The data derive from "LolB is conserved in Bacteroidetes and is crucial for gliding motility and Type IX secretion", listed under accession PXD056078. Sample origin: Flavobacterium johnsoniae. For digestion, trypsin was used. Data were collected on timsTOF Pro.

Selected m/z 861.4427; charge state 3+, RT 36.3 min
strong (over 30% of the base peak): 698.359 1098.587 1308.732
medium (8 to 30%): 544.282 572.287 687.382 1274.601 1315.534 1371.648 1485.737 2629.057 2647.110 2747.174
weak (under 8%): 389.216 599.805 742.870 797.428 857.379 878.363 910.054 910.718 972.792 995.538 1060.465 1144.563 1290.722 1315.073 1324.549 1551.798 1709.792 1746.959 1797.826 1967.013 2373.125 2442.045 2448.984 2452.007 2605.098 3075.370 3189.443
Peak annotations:
389.216 → y_4+
687.382 → y_7+ +AVQ
1098.587 → y_12+
1308.732 → y_14+ +PL
572.287 → b_11++
1274.601 → b_12+ +M
1371.648 → b_13+ +P
742.870 → b_14++ +L
1967.013 → b_20+
1290.722 → y_14-H2O+
Possible identities:
1) NVK[+57.0215]GVITDSDGMPLPGASVAVQGGQK	30%
Neutral mass: 2581.306 Da